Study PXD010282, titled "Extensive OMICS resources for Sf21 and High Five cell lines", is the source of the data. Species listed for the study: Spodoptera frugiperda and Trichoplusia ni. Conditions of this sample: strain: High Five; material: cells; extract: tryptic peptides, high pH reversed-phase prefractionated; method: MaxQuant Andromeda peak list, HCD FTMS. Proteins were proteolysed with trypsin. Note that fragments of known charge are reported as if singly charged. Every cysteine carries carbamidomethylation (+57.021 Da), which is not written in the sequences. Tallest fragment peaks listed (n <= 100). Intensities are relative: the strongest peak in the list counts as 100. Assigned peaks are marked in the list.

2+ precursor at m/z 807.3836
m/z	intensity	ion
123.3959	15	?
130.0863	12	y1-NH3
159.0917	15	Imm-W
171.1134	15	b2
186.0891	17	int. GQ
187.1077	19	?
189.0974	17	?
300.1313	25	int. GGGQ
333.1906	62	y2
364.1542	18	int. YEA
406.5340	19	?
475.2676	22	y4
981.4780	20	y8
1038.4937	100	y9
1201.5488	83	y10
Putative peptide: LGGGQYGDVYEAAWK, 0.90
Modifications: none | Formula: C74H104N18O23 | Monoisotopic mass: 1612.7522 Da | Mass error: +0.3 ppm | Order not shown by the fragments: L1-G2, G3-Q5, D8-E11, W14-K15